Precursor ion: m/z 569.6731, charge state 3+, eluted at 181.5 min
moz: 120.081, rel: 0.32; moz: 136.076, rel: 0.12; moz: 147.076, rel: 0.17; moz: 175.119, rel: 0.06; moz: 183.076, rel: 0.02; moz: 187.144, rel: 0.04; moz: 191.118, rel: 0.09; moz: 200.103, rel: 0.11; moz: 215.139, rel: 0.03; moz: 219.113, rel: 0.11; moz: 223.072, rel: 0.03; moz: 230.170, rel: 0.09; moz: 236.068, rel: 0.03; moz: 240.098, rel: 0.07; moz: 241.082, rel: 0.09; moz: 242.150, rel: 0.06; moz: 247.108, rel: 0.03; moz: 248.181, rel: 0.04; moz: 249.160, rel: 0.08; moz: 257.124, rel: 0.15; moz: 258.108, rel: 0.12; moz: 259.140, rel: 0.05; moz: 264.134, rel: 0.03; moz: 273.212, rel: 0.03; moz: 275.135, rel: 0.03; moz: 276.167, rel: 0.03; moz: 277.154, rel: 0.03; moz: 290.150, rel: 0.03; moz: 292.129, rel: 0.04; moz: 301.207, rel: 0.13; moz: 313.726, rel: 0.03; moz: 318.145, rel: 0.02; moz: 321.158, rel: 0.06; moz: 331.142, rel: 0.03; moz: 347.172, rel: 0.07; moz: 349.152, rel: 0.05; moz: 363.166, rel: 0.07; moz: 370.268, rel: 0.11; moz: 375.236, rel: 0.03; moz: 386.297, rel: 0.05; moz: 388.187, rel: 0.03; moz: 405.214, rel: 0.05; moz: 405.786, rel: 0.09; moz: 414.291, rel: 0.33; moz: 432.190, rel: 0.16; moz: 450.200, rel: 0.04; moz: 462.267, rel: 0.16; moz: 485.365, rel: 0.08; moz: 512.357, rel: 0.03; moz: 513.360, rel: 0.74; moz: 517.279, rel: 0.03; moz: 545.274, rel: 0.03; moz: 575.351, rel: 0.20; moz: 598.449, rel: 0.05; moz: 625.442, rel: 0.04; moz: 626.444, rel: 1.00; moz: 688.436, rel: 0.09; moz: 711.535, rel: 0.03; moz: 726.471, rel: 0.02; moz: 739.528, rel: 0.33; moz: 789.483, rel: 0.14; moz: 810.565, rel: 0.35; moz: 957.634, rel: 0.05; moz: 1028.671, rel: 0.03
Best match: (+229.16)-ALVLIAFAQYLQQ, 99%
Modifications: a TMT 6/10/11-plex tag on the N-terminus
Calculated mass: 1705.9970 Da
Intensity explained: 72%
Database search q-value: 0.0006
Taxon: Homo sapiens
Observed mass: 1705.997 Da
Termini: one end was not made by the enzyme
Order not fixed by the main ion series: Q9-L11
Ions assigned: {"immonium F": 120.08, "immonium Y": 136.08, "y1": 147.08, "int AF-28": 191.12, "int AQ": 200.10, "int AF": 219.11, "cleaved tag": 230.17, "int LQ": 242.15, "int YL-28": 249.16, "y2-18": 257.12, "y2-17": 258.11, "int QY-28": 264.13, "a1": 273.21, "y2": 275.14, "int YL": 277.15, "int AFA": 290.15, "int QY": 292.13, "b1": 301.21, "int FAQ": 347.17, "int AQY": 363.17, "a2": 386.30, "int QYL": 405.21, "b2": 414.29, "a3": 485.37, "b3": 513.36, "a4": 598.45, "b4": 626.44, "a5": 711.54, "b5": 739.53, "b6": 810.57, "b7": 957.63, "b8": 1028.67}

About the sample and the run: The analysed material came from Homo sapiens. Recorded for this sample: material: lung tissue; clinical group: never-smoker lung adenocarcinoma without EGFR or ALK alteration; extract: tryptic peptides, high-pH reversed-phase fraction, global proteome; fraction: 1. Digestion of the proteins employed trypsin. Fragmentation: HCD; instrument: Q Exactive.